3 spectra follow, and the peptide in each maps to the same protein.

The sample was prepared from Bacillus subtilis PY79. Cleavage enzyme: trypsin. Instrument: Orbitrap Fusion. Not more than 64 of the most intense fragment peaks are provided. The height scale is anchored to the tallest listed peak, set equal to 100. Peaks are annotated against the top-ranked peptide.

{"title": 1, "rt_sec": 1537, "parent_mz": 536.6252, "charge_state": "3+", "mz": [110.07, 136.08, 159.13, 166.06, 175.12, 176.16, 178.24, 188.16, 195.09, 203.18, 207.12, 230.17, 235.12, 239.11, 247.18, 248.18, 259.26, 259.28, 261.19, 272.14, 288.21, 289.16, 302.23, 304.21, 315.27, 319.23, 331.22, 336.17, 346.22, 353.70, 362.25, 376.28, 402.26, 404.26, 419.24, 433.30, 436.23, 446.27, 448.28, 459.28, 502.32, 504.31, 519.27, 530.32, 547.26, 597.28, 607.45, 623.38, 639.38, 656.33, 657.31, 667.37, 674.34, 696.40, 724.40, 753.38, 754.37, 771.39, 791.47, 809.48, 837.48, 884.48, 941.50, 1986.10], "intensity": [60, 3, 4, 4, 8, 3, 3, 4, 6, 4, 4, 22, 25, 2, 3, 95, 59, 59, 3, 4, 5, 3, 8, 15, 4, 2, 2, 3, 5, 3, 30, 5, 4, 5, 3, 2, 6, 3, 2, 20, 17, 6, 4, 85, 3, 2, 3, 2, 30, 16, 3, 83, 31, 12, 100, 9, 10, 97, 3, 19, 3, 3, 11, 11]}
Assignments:
b6+	724.40
y6+	771.39
b4+	530.32
b5+	667.37
Imm-H	110.07
y5+	674.34
a5+	639.38
int PH	235.12
cleaved tag	230.17
b3+	459.28
a7+	809.48
a4+	502.32
y5-H2O+	656.33
a6+	696.40
y8+	941.50
y6-NH3+	754.37
y6-H2O+	753.38
y1+	175.12
y3+	436.23
int HG	195.09
int PH-CO	207.12
y2-NH3+	272.14
b2+	402.26
y4-H2O+	519.27
y2+	289.16
b7++	419.24
y7+	884.48
b6-H2O++	353.70
b7+	837.48
y5-NH3+	657.31
int PHT	336.17
int PHTFN	597.28
b1+	331.22
int HT	239.11
Assignment: (tmt)-TAGAHGIPHTFNR
Assignment confidence: 99%

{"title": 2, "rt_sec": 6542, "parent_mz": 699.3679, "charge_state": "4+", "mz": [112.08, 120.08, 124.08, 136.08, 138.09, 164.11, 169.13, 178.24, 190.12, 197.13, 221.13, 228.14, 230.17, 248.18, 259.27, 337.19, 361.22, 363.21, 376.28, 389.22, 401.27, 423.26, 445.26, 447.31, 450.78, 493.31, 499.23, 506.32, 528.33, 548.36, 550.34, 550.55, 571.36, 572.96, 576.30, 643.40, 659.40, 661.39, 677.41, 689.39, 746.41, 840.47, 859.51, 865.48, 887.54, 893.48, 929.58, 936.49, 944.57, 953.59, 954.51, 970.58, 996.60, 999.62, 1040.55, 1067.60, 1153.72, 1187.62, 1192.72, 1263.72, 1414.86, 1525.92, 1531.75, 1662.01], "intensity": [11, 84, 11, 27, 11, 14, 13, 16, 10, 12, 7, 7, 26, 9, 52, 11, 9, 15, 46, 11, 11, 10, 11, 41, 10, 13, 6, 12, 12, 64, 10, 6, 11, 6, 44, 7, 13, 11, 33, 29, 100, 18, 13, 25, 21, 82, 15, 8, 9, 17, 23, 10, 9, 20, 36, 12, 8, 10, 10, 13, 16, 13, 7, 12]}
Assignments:
b6+	746.41
Imm-F	120.08
b7+	893.48
y3+	548.36
y1+	376.28
b4+	576.30
y2+	447.31
b8+	1040.55
y4+	677.41
b5+	689.39
Imm-Y	136.08
cleaved tag	230.17
a7+	865.48
y6+	954.51
y5+	840.47
int PV-CO	169.13
y4-H2O+	659.40
y9+	1263.72
y7+	1067.60
int PV	197.13
b3+	445.26
a5+	661.39
b9+	1187.62
b12+	1531.75
int IN	228.14
Assignment: (tmt)-AGSMIGFFFTNEPVINYETAK(tmt)
Assignment confidence: 99%

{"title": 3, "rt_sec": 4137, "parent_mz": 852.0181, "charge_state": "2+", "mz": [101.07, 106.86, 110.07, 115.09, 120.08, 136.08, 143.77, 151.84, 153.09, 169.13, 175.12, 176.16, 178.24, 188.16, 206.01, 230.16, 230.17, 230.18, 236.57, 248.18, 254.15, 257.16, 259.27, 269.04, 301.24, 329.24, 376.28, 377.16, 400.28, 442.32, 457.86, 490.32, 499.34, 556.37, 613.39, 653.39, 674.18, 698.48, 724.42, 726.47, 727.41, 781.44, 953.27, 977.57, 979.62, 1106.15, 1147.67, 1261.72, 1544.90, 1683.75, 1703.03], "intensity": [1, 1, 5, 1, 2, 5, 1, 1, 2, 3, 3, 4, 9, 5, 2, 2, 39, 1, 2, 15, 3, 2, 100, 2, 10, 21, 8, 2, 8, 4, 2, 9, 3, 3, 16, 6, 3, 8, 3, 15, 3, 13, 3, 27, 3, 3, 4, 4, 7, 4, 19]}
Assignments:
cleaved tag	230.17
y8+	977.57
b1+	329.24
precursor+	1703.03
b5+	613.39
b6+	726.47
y6+	781.44
a1+	301.24
y3+	490.32
y1+	376.28
a6+	698.48
y4+	653.39
Imm-Y	136.08
y12+	1261.72
y10+	1147.67
b2+	442.32
b9+	979.62
b3+	499.34
b4+	556.37
y5+	724.42
int PVG	254.15
Assignment: (tmt)-VIGGGLPVGAYGGK(tmt)
Assignment confidence: 99%

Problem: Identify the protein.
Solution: Glutamate-1-semialdehyde 2,1-aminomutase (hemL, P30949).

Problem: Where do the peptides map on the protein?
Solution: VIGGGLPVGAYGGK (269-282), TAGAHGIPHTFNR (340-352), AGSMIGFFFTNEPVINYETAK (353-373).

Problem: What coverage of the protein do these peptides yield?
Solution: 48 of 430 residues covered (11%).